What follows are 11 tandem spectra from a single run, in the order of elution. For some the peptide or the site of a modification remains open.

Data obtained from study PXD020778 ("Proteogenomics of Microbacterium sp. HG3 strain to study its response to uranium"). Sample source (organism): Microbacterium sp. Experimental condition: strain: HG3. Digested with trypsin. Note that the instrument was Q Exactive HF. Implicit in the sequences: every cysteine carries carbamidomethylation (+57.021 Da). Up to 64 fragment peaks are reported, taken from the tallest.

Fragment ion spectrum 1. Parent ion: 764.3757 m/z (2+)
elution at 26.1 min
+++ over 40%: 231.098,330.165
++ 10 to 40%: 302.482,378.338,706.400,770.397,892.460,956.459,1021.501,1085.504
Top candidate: TEVIEGEPM[+15.9949]TLHR
ID confidence: fairly confident, 90%
Not ruled out: none close
Ions assigned:
231.098  b2
330.165  b3
706.400  y6-CH4SO
770.397  y6
892.460  y8-CH4SO
956.459  y8
1021.501  y9-CH4SO
1085.504  y9

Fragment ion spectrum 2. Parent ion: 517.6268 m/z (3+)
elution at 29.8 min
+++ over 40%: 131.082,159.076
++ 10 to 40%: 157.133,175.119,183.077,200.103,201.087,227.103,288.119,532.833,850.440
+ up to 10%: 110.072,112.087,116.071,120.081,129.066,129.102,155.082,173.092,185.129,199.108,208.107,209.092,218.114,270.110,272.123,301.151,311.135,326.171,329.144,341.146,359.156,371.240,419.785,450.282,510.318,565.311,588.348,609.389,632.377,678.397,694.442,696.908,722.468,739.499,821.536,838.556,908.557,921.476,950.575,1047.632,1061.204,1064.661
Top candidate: SAEAQPEVIVRPVR
ID confidence: confident, 99%
Not ruled out: none close
Ions assigned:
112.087  imm R-NH3
131.082  a2
159.076  b2
173.092  AE-CO internal
175.119  y1
183.077  AE-H2O internal
199.108  PE-CO internal
200.103  AQ internal
201.087  AE internal
209.092  PE-H2O internal
227.103  PE internal
270.110  b3-H2O
272.123  AEA internal
288.119  b3
311.135  EAQ-H2O internal
326.171  PEV internal
329.144  EAQ internal
341.146  b4-H2O
359.156  b4
371.240  y3
419.785  y7++
510.318  y4-NH3
532.833  y9++
588.348  y10-NH3++
609.389  y5-NH3
632.377  y11++
696.908  y12++
722.468  y6-NH3
739.499  y6
821.536  y7-NH3
838.556  y7
950.575  y8-NH3
1047.632  y9-NH3
1064.661  y9

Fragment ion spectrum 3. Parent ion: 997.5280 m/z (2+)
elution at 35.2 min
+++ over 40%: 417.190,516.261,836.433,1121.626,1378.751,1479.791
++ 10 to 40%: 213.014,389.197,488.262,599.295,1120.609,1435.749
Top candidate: [-17.0265]-QPAHVTGTVGVKPTYGGVSR
ID confidence: tentative, 60%
Not ruled out: none close
Ions assigned:
417.190  b4
488.262  a5
516.261  b5
599.295  b6-H2O
836.433  y8
1120.609  y11

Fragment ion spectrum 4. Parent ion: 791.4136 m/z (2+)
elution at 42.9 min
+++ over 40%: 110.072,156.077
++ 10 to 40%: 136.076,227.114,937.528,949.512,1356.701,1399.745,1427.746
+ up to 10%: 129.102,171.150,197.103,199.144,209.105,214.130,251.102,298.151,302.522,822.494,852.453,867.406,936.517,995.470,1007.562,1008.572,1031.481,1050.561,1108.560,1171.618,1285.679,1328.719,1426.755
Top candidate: GRIPAQVVDAYNAAH
ID confidence: fairly confident, 90%
Not ruled out: none close
Ions assigned:
110.072  imm H
136.076  imm Y
156.077  y1
171.150  VV-CO internal
197.103  b2-NH3
199.144  VV internal
209.105  y2-H2O
214.130  b2
227.114  y2
298.151  y3
936.517  b9
1007.562  b10
1008.572  b10 M+1

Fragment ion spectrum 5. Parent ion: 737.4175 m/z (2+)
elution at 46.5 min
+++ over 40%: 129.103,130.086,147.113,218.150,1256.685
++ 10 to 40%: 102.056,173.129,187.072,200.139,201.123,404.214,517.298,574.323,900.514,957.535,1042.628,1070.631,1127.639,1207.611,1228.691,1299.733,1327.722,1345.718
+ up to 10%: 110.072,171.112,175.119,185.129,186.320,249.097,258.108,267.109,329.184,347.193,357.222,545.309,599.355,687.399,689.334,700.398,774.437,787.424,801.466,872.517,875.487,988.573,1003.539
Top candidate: TVRELTSLGLGEAK
ID confidence: confident, 99%
Not ruled out: none close
Ions assigned:
102.056  imm E
129.103  y1-H2O
130.086  y1-NH3
147.113  y1
171.112  LG internal
173.129  a2
187.072  GE internal
200.139  y2-H2O
201.123  b2
218.150  y2
258.108  GEA internal
329.184  y3-H2O
347.193  y3
357.222  b3
404.214  y4
517.298  y5
574.323  y6
599.355  b5
687.399  y7
700.398  b6
774.437  y8
787.424  b7
872.517  a8
875.487  y9
900.514  b8
957.535  b9
988.573  y10
1042.628  a10
1070.631  b10
1127.639  b11
1228.691  a12
1256.685  b12
1299.733  a13
1327.722  b13

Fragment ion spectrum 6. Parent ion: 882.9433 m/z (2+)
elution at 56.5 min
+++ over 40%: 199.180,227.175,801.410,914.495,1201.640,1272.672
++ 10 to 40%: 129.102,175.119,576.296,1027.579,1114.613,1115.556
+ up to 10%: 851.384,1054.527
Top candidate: TGGNYASSLLPQAEASAK
ID confidence: fairly confident, 90%
Not ruled out: none close
Ions assigned:
129.102  y1-H2O
199.180  LL-CO internal
227.175  LL internal
576.296  y6
801.410  y8
851.384  b9
914.495  y9
1027.579  y10
1114.613  y11
1201.640  y12
1272.672  y13

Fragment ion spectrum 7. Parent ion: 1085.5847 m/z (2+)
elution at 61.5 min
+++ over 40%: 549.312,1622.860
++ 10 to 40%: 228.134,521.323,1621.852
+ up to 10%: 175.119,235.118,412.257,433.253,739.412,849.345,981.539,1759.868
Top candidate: GVALAHPELSVDLENHVITR
ID confidence: fairly confident, 90%
Not ruled out: none close
Ions assigned:
175.119  y1
228.134  b3
235.118  HP internal
412.257  b5
521.323  a6
549.312  b6
739.412  y6
981.539  y8
1621.852  y14

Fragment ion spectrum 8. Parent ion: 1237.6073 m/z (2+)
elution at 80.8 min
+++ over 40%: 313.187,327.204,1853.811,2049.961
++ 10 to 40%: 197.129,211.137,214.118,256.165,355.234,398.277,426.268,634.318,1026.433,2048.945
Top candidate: IAAAVPVPVTADLDDGYGDAGETTR
ID confidence: tentative, 60%
Not ruled out: none close
Ions assigned:
214.118  AAA internal
256.165  b3
313.187  AAAV internal
327.204  b4
398.277  a5
426.268  b5
634.318  y6
1026.433  y10
2048.945  y20

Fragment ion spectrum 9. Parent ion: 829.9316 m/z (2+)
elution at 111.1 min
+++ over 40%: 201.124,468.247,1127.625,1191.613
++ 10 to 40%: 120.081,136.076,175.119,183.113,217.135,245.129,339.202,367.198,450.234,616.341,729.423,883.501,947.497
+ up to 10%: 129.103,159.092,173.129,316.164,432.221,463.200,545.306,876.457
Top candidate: [-17.0265]-QGVVTPFAM[+15.9949]IALQER
ID confidence: confident, 99%
Not ruled out: none close
Ions assigned:
120.081  imm F
173.129  VT-CO internal
175.119  y1
183.113  VT-H2O internal
201.124  VT internal
217.135  PF-CO internal
245.129  PF internal
316.164  PFA internal
339.202  a4
367.198  b4
432.221  y3
450.234  b5-H2O
463.200  PFAM[+15.9949] internal
468.247  b5
545.306  y4
616.341  y5
729.423  y6
876.457  y7
883.501  y8-CH4SO
947.497  y8
1127.625  y10-CH4SO
1191.613  y10

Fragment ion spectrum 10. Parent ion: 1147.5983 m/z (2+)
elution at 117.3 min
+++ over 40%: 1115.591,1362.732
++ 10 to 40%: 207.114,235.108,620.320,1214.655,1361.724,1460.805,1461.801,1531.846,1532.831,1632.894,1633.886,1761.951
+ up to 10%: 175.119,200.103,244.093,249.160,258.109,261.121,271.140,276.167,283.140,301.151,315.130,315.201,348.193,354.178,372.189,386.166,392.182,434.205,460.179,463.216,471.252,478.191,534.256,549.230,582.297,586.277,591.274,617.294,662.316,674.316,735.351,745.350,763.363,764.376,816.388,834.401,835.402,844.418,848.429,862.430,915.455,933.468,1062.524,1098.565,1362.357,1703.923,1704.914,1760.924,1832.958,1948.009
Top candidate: AYLDAGATAVFVPGILDMNVTR
ID confidence: confident, 99%
Not ruled out: none close
Ions assigned:
175.119  y1
200.103  AGA internal
207.114  a2
235.108  b2
244.093  DAG internal
276.167  y2
301.151  AGAT internal
315.130  DAGA internal
348.193  b3
392.182  YLD internal
463.216  b4
534.256  b5
591.274  b6
620.320  y5
662.316  b7
735.351  y6
745.350  b8-H2O
763.363  b8
816.388  b9-H2O
834.401  b9
835.402  b9 M+1
848.429  y7
915.455  b10-H2O
933.468  b10
1062.524  b11-H2O
1098.565  y10-NH3
1115.591  y10
1214.655  y11
1361.724  y12
1362.732  y12 M+1
1460.805  y13
1531.846  y14
1632.894  y15
1703.923  y16
1760.924  y17

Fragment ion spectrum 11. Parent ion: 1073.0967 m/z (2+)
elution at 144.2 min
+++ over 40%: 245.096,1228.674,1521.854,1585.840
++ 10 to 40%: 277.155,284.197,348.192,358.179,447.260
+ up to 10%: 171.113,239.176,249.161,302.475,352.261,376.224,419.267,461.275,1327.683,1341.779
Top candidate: VAIYLPM[+15.9949]IPEAIASMLAVAR
ID confidence: leaning, 65%
Not ruled out: VALYLPM[+15.9949]IPEAIASMLAVAR (doubtful, 25%)
The I/L forms fit the peaks equally well.
Ions assigned (best match):
171.113  b2
245.096  PM[+15.9949] internal
249.161  IY-CO internal
277.155  IY internal
284.197  b3
348.192  AIY internal
358.179  LPM[+15.9949] internal
419.267  a4
447.260  b4
461.275  AIYL internal
1228.674  y12
1521.854  y15-CH4SO
1585.840  y15